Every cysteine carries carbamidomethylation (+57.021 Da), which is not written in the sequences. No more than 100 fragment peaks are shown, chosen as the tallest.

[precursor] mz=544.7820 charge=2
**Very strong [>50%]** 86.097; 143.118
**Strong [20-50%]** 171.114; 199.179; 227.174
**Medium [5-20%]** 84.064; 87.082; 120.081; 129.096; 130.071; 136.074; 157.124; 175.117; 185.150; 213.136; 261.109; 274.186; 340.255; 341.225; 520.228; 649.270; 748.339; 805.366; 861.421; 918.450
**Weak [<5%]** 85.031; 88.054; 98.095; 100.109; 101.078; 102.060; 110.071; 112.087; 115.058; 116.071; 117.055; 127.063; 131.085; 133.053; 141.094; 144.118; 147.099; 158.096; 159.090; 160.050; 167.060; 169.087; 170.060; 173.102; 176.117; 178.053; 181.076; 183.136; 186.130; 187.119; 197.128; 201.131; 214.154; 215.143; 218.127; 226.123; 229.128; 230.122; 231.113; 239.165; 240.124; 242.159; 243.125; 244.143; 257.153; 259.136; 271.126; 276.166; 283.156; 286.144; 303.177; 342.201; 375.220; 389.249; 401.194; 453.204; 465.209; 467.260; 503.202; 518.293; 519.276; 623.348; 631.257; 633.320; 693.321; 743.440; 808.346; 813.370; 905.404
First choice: AVLGDDEITR, probability 0.99
Chemical formula: C45H77N13O18
Calculated mass: 1087.5510 Da
Error: -1.4 ppm
Explained intensity: 40%
Cleavages seen: 8 of 9
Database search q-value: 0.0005
Protein match: Disks large homolog 1 (Dlg1, Q811D0)
Position in protein: 453-462
Taxon: Mus musculus
Neutral mass: 1087.549 Da
Stretches of unproven order: A1-V2
Annotated peaks: imm(L/I) 86.097, a2+ 143.118, b2+ 171.114, y6+ 748.339, y1+ 175.117, y7+ 805.366, y8+ 918.450, y5+ 633.320, y4+ 518.293, y3+ 389.249, imm(R-NH3) 112.087, y2+ 276.166, y2-NH3+ 259.136

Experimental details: The biological source of the sample is Mus musculus. Proteins were proteolysed with trypsin. Run on Q Exactive.